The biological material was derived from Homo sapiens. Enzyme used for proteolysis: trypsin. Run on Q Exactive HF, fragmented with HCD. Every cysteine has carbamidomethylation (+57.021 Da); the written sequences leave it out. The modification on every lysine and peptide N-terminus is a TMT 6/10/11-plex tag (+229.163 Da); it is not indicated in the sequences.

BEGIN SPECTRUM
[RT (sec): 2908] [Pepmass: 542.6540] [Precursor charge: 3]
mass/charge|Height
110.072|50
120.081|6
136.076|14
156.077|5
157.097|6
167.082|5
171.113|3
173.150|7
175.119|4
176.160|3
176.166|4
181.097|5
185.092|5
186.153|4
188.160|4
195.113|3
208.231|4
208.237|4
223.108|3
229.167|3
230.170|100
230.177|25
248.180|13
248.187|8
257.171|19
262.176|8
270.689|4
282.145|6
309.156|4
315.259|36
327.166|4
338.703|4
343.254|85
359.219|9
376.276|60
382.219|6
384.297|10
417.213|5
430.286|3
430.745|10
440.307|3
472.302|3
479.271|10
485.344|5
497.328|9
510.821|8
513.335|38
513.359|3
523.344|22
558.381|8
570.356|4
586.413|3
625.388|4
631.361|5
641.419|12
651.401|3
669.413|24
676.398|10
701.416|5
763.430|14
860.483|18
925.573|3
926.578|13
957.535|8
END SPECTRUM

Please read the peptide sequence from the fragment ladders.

The 3+ precursor at m/z 542.6540 corresponds to a neutral mass of 1624.940 Da.

y series, reading in from the C-terminus, initial value water plus a proton (19.018):
y1 376.276: +357.258 = K(+229.16)
y2 513.335: +137.059 = H
y3 676.398: +163.063 = Y
y4 763.430: +87.032 = S
y5 860.483: +97.053 = P
y6 957.535: +97.052 = P
Last y ion to whole peptide (MH+): 668.41 = a gap, left open

b ladder from the N-terminus, baseline proton = 1.007:
b1 343.254: +342.247 = L/I with the terminal +229.16
b2 440.307: +97.053 = P
b4 669.413: +229.106 = a gap, perhaps Q + T

These singly charged ions give only part of the sequence: LP<229.106>PPSYHK. Any L could be I.

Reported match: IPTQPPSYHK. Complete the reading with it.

TQ weighs 229.106, for the gap of 229.106.
Calculated mass 1624.934 Da; observed 1624.940 Da.

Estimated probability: 0.99
Peak annotations: 230.170: whole tag; 343.254: b1; 376.276: y1; 110.072: imm H; 513.335: y2; 315.259: a1; 669.413: b4; 523.344: b3-H2O; 257.171: y2++; 860.483: y5; 136.076: imm Y; 763.430: y4; 641.419: a4; 479.271: y6++; 430.745: y5++; 676.398: y3; 957.535: y6; 282.145: internal-PPS; 157.097: internal-PS-CO; 382.219: y4++; 185.092: internal-PS; 167.082: internal-PS-H2O; 309.156: internal-PTQ-H2O; 338.703: y3++; 327.166: internal-PTQ; 440.307: b2; 513.359: a3; 195.113: internal-PP; 651.401: b4-H2O